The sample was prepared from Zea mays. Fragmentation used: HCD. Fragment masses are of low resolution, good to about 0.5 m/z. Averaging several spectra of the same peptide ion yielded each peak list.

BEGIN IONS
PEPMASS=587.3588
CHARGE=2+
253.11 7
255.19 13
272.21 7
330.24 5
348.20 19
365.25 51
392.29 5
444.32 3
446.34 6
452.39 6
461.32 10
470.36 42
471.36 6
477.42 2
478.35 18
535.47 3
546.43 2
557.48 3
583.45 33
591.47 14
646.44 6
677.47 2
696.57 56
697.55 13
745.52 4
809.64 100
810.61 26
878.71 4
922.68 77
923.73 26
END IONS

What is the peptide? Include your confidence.
- NHLLLIPTPR, 0.99

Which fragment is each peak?
255.19 (y2-NH3); 272.21 (y2); 348.20 (b3-NH3); 365.25 (b3); 461.32 (b4-NH3); 470.36 (y4); 471.36 (y4 M+1); 478.35 (b4); 583.45 (y5); 591.47 (b5); 696.57 (y6); 697.55 (y6 M+1); 809.64 (y7); 810.61 (y7 M+1); 922.68 (y8); 923.73 (y8 M+1)

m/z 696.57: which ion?
At m/z 696.57: y6, corresponding to the last 6 residues (LIPTPR), charge 1+.

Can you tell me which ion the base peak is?
It is y7 at m/z 809.64: the last 7 residues (LLIPTPR), charge 1+.

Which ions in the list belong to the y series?
y2, y4, y5, y6, y7 and y8.

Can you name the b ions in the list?
b3, b4 and b5.